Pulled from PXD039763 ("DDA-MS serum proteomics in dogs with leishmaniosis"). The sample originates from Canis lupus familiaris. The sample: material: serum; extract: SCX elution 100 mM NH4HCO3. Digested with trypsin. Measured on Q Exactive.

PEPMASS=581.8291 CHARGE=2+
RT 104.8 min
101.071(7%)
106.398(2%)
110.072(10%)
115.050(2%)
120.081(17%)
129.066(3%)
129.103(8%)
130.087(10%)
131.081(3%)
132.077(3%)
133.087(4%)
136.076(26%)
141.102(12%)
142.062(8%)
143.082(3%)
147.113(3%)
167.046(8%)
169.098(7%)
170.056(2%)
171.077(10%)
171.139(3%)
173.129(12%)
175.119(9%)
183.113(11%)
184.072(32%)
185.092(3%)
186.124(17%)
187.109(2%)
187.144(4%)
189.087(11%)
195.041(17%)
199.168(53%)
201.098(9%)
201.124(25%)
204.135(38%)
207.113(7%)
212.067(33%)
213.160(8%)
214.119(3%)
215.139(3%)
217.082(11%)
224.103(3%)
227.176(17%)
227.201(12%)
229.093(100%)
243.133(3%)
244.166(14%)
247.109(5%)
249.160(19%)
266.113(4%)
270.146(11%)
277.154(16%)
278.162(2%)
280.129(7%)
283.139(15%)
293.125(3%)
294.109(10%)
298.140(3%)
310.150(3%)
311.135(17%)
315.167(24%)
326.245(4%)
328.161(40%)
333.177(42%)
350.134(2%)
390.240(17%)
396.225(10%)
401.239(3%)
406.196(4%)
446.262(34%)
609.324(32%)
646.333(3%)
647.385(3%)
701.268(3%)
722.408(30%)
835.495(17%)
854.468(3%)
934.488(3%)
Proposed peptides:
* NNVILYLE(+57.02)K (0.60)
* NNVILYLEK(+57.02) (0.15)
Neutral mass: 1161.644 Da
Interpreted peaks under the best match: y1 (147.113), y2 (333.177), y3 (446.262), y4 (609.324), y5 (722.408), y6 (835.495), b2 (229.093), b3 (328.161), y1-H2O (129.103), y1-NH3 (130.087), y2-H2O (315.167), b2-NH3 (212.067), b3-H2O (310.150), b3-NH3 (311.135), a2 (201.098), internal-NV-CO (186.124), internal-VI (213.160), internal-NV (214.119), internal-IL (227.176), internal-LY-CO (249.160), internal-LY (277.154), internal-VIL (326.245), internal-ILY (390.240), immonium Y (136.076)